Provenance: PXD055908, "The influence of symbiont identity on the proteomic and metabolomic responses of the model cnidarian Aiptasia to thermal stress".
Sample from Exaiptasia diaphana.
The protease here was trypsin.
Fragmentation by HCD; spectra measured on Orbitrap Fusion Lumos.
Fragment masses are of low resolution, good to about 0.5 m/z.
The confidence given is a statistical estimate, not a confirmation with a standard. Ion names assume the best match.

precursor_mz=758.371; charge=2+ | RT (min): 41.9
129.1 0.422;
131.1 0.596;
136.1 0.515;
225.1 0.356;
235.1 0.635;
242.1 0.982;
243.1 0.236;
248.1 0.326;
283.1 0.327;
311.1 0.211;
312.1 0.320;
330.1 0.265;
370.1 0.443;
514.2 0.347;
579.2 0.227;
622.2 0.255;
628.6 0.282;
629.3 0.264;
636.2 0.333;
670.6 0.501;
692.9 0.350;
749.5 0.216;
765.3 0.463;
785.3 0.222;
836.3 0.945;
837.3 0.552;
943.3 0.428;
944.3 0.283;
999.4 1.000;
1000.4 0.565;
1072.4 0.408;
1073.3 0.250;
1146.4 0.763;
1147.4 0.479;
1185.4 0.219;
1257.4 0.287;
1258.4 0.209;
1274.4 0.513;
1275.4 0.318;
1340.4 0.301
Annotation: 248.1 y2; 579.2 y5; 765.3 y6; 836.3 y7; 999.4 y8; 1146.4 y9; 1274.4 y10; 242.1 b2; 370.1 b3; 1257.4 y10-NH3; 225.1 b2-NH3; 749.5 precursor-H2O++; 136.1 Imm-Y; 837.3 y7 13C; 1000.4 y8 13C; 1147.4 y9 13C; 1258.4 y10-NH3 13C; 1275.4 y10 13C
Top candidate: LQQFYAE[+57.0215]TTETK
Reliability: 0.40
Other candidates: LQQFYAETTE[+57.0215]TK, probability 0.35
Measured neutral mass: 1514.727 Da